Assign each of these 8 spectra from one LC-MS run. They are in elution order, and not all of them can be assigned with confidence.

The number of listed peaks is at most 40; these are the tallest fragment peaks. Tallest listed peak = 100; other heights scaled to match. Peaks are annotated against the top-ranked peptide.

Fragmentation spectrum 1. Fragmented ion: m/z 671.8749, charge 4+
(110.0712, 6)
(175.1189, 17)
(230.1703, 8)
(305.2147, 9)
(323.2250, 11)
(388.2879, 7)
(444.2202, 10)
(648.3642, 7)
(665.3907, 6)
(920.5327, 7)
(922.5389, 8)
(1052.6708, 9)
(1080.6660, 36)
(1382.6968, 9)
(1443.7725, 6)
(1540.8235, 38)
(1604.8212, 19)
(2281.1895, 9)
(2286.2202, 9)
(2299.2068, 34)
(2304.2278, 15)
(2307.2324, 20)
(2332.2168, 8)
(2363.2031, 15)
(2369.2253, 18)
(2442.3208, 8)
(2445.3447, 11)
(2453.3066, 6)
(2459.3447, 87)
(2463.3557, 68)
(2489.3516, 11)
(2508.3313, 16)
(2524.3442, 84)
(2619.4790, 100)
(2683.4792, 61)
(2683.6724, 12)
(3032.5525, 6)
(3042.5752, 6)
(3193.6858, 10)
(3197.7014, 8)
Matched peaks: {"y(1) +R": 175.1189, "y(4) +PGD": 444.2202, "y(12)": 1604.8212, "b(3) +[TMTpro]-SQQ": 648.3642, "b(4) +K[TMTpro]": 1080.6660, "y(11)-CH4SO": 1443.7725, "y(12)-CH4SO": 1540.8235, "a(4)": 1052.6708, "tag ion": 305.2147}
Potential peptides:
1. [TMTpro]-SQQK[TMTpro]PPQGMAM[Oxidation]K[TMTpro]PGDR | 50%
2. [TMTpro]-SQQK[TMTpro]PPQGM[Oxidation]AMK[TMTpro]PGDR | 40%
Same sequence; the site is what is uncertain.
Observed mass: 2683.470 Da

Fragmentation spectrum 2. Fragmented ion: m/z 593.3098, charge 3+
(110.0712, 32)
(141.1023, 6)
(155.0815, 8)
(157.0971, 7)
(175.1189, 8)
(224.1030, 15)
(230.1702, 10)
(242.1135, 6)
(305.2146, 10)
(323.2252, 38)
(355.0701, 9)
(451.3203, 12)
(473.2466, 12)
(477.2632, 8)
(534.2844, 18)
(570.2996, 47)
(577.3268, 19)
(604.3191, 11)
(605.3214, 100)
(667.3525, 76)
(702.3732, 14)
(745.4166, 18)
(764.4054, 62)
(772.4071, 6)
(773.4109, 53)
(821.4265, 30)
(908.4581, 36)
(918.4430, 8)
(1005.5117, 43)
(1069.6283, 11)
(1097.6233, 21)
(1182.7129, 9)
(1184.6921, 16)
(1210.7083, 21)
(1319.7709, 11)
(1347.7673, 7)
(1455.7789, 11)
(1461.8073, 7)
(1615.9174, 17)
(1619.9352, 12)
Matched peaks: {"y(1) +R": 175.1189, "y(5)": 473.2466, "y(6) +P": 570.2996, "y(7) +P": 667.3525, "y(8) +P": 764.4054, "y(9) +G": 821.4265, "y(10) +S": 908.4581, "y(11) +P": 1005.5117, "b(2) +[TMTpro]-GD": 477.2632, "b(3) +G": 534.2844, "b(4) +A": 605.3214, "b(5) +P": 702.3732, "b(6) +A": 773.4109, "a(4)": 577.3268, "a(6)": 745.4166, "internal-GP": 155.0815, "internal-PSG-H2O": 224.1030, "internal-PSG": 242.1135, "tag ion": 305.2146}
Potential peptides:
1. [TMTpro]-GDGAPAPSGPPPPGSGR | 99%
PTMs: a TMTpro tag on the N-terminus
Calculated monoisotopic mass: 1776.9080 Da
Observed mass: 1776.908 Da

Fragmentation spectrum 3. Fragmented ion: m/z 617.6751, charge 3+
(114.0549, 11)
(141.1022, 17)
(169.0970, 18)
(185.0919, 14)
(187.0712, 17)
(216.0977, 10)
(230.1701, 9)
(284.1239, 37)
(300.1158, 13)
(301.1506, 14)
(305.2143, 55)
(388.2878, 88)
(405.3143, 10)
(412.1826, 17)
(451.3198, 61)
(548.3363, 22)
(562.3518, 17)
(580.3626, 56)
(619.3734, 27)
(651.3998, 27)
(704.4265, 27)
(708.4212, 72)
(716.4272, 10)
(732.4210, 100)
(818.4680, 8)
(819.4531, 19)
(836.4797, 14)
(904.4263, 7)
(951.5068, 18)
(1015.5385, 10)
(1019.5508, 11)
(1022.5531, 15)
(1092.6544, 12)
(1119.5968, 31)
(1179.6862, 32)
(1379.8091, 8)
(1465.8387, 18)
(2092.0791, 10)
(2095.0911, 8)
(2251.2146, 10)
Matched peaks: {"y(1) +K[TMTpro]": 451.3198, "y(2) +E": 580.3626, "y(3) +A": 651.3998, "y(4) +G": 708.4212, "y(5) +Q": 836.4797, "y(6) +D": 951.5068, "y(7) +A": 1022.5531, "y(8) +P": 1119.5968, "b(1) +[Acetyl]-A": 114.0549, "b(2) +A": 185.0919, "b(3) +D": 300.1158, "b(4) +K[TMTpro]": 732.4210, "b(7) +PAD": 1015.5385, "y(2)-H2O": 562.3518, "y(5)-H2O": 818.4680, "y(5)-NH3": 819.4531, "a(4)": 704.4265, "internal-PA-CO": 141.1022, "internal-PA": 169.0970, "internal-AD": 187.0712, "internal-PAD": 284.1239, "internal-PADQ": 412.1826, "internal-DK[TMTpro]": 548.3363, "internal-ADK[TMTpro]": 619.3734, "internal-ADK[TMTpro]P": 716.4272, "tag ion": 305.2143}
Potential peptides:
1. [Acetyl]-AADK[TMTpro]PADQGAEK[TMTpro] | 99%
PTMs: acetylation on the N-terminus, a TMTpro tag on K4 and a TMTpro tag on K12
Calculated monoisotopic mass: 1850.0031 Da
Observed mass: 1850.003 Da

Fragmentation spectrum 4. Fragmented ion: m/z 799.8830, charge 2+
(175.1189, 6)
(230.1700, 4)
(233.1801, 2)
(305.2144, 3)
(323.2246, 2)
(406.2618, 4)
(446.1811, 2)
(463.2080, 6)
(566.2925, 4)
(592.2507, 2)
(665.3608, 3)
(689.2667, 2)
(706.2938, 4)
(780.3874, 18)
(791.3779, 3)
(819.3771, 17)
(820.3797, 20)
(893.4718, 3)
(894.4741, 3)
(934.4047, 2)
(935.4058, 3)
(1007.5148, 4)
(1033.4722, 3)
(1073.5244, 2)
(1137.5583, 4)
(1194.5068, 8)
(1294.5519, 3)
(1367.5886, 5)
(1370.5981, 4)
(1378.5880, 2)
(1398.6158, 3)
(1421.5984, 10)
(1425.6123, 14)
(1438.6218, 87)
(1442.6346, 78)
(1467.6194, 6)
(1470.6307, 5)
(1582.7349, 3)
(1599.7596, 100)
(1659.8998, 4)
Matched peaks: {"y(1) +R": 175.1189, "y(3) +C[Carbamidomethyl]Q": 463.2080, "y(4) +E": 592.2507, "y(5) +N": 706.2938, "y(6) +I": 819.3771, "y(7) +D": 934.4047, "y(8) +V": 1033.4722, "b(1) +[TMTpro]-T": 406.2618, "b(2) +C[Carbamidomethyl]": 566.2925, "b(3) +V": 665.3608, "b(4) +D": 780.3874, "b(5) +I": 893.4718, "b(6) +N": 1007.5148, "y(3)-NH3": 446.1811, "y(5)-NH3": 689.2667, "tag ion": 305.2144, "b(5) isotope": 894.4741}
Potential peptides:
1. [TMTpro]-TC[Carbamidomethyl]VDINEC[Carbamidomethyl]QR | 99%
PTMs: a TMTpro tag on the N-terminus, carbamidomethylation on C2 and carbamidomethylation on C8
Calculated monoisotopic mass: 1597.7513 Da
Observed mass: 1597.751 Da

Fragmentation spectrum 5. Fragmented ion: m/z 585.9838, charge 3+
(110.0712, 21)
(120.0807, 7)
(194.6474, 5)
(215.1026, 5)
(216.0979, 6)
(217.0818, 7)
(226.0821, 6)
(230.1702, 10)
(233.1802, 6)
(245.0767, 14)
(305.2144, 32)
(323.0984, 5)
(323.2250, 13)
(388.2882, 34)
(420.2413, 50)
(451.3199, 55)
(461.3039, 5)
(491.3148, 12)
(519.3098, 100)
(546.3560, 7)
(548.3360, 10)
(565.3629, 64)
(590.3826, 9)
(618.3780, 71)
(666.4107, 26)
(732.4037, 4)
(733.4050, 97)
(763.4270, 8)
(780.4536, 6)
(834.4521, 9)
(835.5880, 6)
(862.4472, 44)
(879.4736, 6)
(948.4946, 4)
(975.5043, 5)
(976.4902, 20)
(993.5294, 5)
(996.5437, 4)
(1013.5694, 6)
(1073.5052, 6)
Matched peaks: {"y(1) +K[TMTpro]": 451.3199, "y(2) +N": 565.3629, "y(3) +T": 666.4107, "y(4) +N": 780.4536, "b(1) +[TMTpro]-D": 420.2413, "b(2) +V": 519.3098, "b(3) +V": 618.3780, "b(4) +D": 733.4050, "b(5) +E": 862.4472, "b(6) +N": 976.4902, "y(2)-NH3": 548.3360, "y(4)-NH3": 763.4270, "b(7)-NH3": 1073.5052, "a(2)": 491.3148, "a(3)": 590.3826, "a(5)": 834.4521, "a(6)": 948.4946, "internal-VD": 215.1026, "internal-NT": 216.0979, "internal-DE-CO": 217.0818, "internal-DE": 245.0767, "tag ion": 305.2144}
Potential peptides:
1. [TMTpro]-DVVDENNTNK[TMTpro] | 99%
PTMs: a TMTpro tag on the N-terminus and a TMTpro tag on K10
Calculated monoisotopic mass: 1754.9296 Da
Observed mass: 1754.930 Da

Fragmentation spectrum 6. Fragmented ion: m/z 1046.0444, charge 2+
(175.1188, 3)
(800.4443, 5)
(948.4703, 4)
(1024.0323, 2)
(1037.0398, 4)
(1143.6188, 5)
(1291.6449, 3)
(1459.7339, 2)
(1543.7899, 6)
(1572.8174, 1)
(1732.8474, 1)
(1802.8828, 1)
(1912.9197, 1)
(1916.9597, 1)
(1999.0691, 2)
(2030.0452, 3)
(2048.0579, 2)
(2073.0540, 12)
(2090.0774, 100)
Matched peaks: {"y(1) +R": 175.1188, "y(7)": 800.4443, "y(10) +ITE": 1143.6188, "y(13) +RED": 1543.7899, "b(6)": 948.4703, "b(9) +ITE": 1291.6449, "b(11) +PA": 1459.7339, "b(12) +I": 1572.8174, "b(13) +C[Carbamidomethyl]": 1732.8474, "b(15) +AL": 1916.9597, "prec-H2O 2+": 1037.0398}
Potential peptides:
1. [TMTpro]-AGDREDITEPAIC[Carbamidomethyl]ALR | 90%
PTMs: a TMTpro tag on the N-terminus and carbamidomethylation on C13
Calculated monoisotopic mass: 2090.0751 Da
Observed mass: 2090.074 Da

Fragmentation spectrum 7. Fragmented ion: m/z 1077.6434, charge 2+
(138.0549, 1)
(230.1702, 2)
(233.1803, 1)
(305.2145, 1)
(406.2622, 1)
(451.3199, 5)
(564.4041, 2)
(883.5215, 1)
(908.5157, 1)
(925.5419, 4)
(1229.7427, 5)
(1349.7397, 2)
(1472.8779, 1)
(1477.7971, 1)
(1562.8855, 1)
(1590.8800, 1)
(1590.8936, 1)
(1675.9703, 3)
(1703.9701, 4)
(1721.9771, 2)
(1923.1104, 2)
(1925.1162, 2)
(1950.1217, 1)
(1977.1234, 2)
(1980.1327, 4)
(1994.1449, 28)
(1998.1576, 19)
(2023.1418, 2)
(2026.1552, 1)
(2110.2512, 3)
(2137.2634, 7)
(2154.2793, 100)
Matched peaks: {"y(1) +K[TMTpro]": 451.3199, "y(2) +L": 564.4041, "y(8)": 1229.7427, "y(10) +SR": 1472.8779, "b(1) +[TMTpro]-T": 406.2622, "b(5)": 925.5419, "b(9)": 1349.7397, "b(10) +Q": 1477.7971, "b(11) +L": 1590.8800, "b(12) +L": 1703.9701, "b(5)-NH3": 908.5157, "a(11)": 1562.8855, "a(12)": 1675.9703, "prec": 2154.2793, "tag ion": 305.2145}
Potential peptides:
1. [TMTpro]-TYLSRPPTEQLLK[TMTpro] | 90%
PTMs: a TMTpro tag on the N-terminus and a TMTpro tag on K13
Calculated monoisotopic mass: 2153.2705 Da
Observed mass: 2153.272 Da

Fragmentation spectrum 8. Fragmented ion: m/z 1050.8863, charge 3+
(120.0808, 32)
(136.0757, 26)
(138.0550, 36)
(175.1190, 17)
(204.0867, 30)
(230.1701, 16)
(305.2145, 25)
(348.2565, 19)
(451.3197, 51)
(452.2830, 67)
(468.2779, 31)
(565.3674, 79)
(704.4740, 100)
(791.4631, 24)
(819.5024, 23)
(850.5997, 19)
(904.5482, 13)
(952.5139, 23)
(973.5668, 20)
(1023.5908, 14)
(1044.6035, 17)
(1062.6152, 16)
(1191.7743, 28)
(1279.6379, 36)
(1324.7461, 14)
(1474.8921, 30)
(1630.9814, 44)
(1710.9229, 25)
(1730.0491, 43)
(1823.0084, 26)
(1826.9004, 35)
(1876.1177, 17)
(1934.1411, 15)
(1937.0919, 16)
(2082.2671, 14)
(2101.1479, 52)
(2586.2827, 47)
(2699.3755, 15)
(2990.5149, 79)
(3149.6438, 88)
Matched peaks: {"y(1) +R": 175.1190, "y(3) +PK[TMTpro]": 704.4740, "y(4) +D": 819.5024, "y(8)": 1279.6379, "y(13)": 1826.9004, "y(20)": 2586.2827, "y(21) +I": 2699.3755, "b(1) +[TMTpro]-F": 452.2830, "b(2) +I": 565.3674, "b(4) +PE": 791.4631, "b(5) +I": 904.5482, "b(7) +SA": 1062.6152, "b(9) +YV": 1324.7461, "b(6)-H2O": 973.5668, "b(7)-H2O": 1044.6035, "Imm-F": 120.0808, "Imm-Y": 136.0757, "tag ion": 305.2145}
Potential peptides:
1. [TMTpro]-FIPEISAYVGTFLEGC[Carbamidomethyl]QDDPK[TMTpro]R | 90%
PTMs: a TMTpro tag on the N-terminus, carbamidomethylation on C16 and a TMTpro tag on K21
Calculated monoisotopic mass: 3149.6353 Da
Observed mass: 3149.637 Da

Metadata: The sample was obtained from Rattus norvegicus. Sample conditions: material: hippocampus; time: aged (70 weeks old at start); tmt mix: ethanol gavage and water gavage rats; fraction: 13. The proteins had been digested by trypsin. Spectra were acquired on Q Exactive HF.